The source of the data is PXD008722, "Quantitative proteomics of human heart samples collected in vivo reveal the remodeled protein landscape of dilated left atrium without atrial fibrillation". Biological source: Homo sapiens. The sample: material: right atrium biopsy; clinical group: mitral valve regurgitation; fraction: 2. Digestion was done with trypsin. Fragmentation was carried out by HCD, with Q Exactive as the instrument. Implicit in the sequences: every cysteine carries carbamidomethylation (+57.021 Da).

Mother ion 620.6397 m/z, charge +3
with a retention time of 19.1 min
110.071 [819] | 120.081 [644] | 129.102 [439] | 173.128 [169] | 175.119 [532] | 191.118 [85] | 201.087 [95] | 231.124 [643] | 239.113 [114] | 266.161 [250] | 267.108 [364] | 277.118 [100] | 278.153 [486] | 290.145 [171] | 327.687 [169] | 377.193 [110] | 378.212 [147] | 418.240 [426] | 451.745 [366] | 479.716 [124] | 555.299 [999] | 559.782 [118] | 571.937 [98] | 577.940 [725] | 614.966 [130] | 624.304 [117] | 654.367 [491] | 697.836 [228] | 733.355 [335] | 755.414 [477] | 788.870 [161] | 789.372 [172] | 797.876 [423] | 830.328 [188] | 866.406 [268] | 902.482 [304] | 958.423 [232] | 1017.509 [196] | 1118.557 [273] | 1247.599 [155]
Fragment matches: 555.299 (y4+) | 110.071 (H immonium) | 577.940 (y14+++) | 120.081 (F immonium) | 175.119 (y1+) | 654.367 (y5+) | 278.153 (y4++) | 755.414 (y6+) | 418.240 (y3+) | 797.876 (y13++) | 451.745 (y7++) | 267.108 (int HE) | 733.355 (y12++) | 902.482 (y7+) | 1118.557 (y9+) | 866.406 (y14++) | 266.161 (b2+) | 958.423 (b8+) | 697.836 (y11++) | 1017.509 (y8+) | 789.372 (y13-H2O++ 13C) | 290.145 (y2+) | 327.687 (y5++) | 788.870 (y13-H2O++) | 1247.599 (y10+) | 378.212 (y6++) | 614.966 (prec-NH3+++) | 479.716 (b8++) | 559.782 (y9++) | 624.304 (y10++) | 239.113 (int HE-CO) | 377.193 (b3-H2O+) | 277.118 (int FE) | 201.087 (int EA)
Sequence: KHEAFETDFTVHKDR
How sure: 99%
PTMs: none | Formula: C82H122N24O26 | Explained intensity: 87% | Backbone bonds with an ion: 14 of 14 | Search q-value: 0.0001 | Neutral mass: 1858.897 Da | Order not shown by the fragments: none